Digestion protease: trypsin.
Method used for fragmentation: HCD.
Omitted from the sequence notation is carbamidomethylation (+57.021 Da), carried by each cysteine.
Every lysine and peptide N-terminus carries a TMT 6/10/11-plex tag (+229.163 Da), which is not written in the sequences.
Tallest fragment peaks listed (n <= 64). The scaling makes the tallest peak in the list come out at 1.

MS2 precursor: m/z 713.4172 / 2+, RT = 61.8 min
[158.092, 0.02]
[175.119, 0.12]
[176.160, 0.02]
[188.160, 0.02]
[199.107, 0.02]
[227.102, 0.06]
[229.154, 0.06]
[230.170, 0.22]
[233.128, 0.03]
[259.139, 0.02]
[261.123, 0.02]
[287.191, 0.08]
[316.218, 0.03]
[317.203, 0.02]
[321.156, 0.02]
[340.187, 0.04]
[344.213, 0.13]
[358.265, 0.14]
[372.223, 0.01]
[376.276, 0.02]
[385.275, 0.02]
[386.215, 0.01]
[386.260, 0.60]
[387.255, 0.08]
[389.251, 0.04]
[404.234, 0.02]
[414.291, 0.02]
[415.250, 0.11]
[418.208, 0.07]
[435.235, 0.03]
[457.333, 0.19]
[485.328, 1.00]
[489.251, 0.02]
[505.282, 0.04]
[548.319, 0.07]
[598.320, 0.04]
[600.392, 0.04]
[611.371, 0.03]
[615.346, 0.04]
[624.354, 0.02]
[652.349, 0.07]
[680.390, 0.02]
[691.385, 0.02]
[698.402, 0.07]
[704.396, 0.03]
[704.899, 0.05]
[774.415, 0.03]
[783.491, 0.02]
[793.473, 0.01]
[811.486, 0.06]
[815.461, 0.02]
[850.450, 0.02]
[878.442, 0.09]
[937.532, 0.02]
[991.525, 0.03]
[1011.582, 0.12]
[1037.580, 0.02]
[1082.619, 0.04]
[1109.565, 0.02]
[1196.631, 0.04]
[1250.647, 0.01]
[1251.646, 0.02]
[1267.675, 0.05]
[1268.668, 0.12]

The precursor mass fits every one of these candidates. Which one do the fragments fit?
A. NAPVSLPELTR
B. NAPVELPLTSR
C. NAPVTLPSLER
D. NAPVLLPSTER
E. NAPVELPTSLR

The answer is A. b and y ions matched in the spectrum: 12 for A, 7 for B, 7 for C, 7 for D and 7 for E.

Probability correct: 0.99
Peaks accounted for:
mz,ion
158.092,y1-NH3
175.119,y1
230.170,intact tag
259.139,y2-NH3
316.218,a1
340.187,LPE internal
344.213,b1
372.223,y3-NH3
387.255,a2
389.251,y3
415.250,b2
598.320,y5-NH3
611.371,b4
615.346,y5
680.390,b5-H2O
698.402,b5
704.899,precursor-NH3 2+
783.491,a6
793.473,b6-H2O
811.486,b6
815.461,y7
1011.582,y9
1037.580,b8
1082.619,y10
Likely interfering peptide: SSTFPELPYR, 2+, precursor 713.38. Ions: b2 404.234, y3 435.235, b3 505.282, y4 548.319, b4 652.349, y6 774.415, b6 878.442, b7 991.525, y9 1109.565, b9 1251.646